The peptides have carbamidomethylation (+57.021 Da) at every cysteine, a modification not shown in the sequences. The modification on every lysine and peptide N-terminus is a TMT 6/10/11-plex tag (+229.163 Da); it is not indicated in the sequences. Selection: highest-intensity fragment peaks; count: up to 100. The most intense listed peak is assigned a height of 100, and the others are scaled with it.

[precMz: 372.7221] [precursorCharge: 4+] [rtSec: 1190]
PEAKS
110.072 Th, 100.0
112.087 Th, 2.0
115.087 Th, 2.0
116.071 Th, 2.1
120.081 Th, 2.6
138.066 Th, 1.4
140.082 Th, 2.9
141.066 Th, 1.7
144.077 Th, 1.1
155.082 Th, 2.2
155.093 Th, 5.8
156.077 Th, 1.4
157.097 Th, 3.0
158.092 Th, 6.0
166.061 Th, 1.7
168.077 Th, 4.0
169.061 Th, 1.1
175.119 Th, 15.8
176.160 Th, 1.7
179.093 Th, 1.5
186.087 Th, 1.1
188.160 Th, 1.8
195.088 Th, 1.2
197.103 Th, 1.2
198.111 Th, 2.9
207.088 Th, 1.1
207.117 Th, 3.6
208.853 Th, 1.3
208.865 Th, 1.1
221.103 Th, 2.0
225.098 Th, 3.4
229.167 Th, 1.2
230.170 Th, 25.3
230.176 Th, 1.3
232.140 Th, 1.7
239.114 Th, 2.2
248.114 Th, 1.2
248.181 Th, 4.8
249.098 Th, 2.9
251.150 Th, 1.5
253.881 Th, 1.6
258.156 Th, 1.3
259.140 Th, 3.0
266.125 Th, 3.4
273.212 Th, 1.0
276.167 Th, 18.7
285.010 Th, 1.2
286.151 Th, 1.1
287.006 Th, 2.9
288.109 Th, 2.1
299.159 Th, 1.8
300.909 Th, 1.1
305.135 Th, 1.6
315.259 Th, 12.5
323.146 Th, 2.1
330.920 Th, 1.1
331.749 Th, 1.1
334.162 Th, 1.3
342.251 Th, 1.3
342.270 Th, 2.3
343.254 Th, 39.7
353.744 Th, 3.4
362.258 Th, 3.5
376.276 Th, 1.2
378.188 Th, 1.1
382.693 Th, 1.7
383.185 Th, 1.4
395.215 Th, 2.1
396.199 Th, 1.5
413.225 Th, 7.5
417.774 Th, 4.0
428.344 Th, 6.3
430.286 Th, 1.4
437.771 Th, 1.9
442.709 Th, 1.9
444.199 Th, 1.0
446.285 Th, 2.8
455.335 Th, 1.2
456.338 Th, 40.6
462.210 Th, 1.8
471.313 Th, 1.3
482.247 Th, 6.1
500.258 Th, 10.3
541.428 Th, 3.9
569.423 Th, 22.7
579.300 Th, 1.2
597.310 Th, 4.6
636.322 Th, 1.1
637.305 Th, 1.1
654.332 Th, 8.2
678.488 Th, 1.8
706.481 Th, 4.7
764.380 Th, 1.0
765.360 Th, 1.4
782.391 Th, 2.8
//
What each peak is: 110.07 (Imm-H); 112.09 (Imm-R-NH3); 155.08 (GP internal); 158.09 (y1-NH3); 175.12 (y1); 186.09 (QG internal); 197.10 (SH-CO internal); 198.11 (y3-H2O^2+); 207.09 (SH-H2O internal); 207.12 (y3^2+); 221.10 (HT-H2O internal); 225.10 (SH internal); 230.17 (intact tag); 239.11 (HT internal); 251.15 (IH internal); 258.16 (y2-H2O); 259.14 (y2-NH3); 266.13 (HQ internal); 276.17 (y2); 299.16 (y5^2+); 315.26 (a1); 323.15 (HQG internal); 343.25 (b1); 353.74 (b4^2+); 382.69 (y7-H2O^2+); 383.19 (y7-NH3^2+); 395.22 (y3-H2O); 396.20 (y3-NH3); 413.23 (y3); 417.77 (b5^2+); 428.34 (a2); 437.77 (b6-NH3^2+); 446.29 (b6^2+); 456.34 (b2); 482.25 (y4-H2O); 500.26 (y4); 541.43 (a3); 569.42 (b3); 579.30 (y5-H2O); 597.31 (y5); 636.32 (y6-H2O); 637.31 (y6-NH3); 654.33 (y6); 678.49 (a4); 706.48 (b4); 764.38 (y7-H2O); 765.36 (y7-NH3); 782.39 (y7)
Proposed peptide: LLIHQGPSHTR
Match confidence: 99%
Modifications: only the fixed ones
Elemental formula: C63[13C]4H111N20[15N]O17
Precursor error: +1.4 ppm
Bonds covered: 10 of 10
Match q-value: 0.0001
Order not shown by the fragments: none

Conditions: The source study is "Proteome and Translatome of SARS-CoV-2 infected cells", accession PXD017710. Organism: Homo sapiens. Recorded for this sample: run type: fraction series; material: cells; fraction: 8. The digest was prepared with trypsin. Precursors were fragmented using HCD; instrument: Q Exactive HF.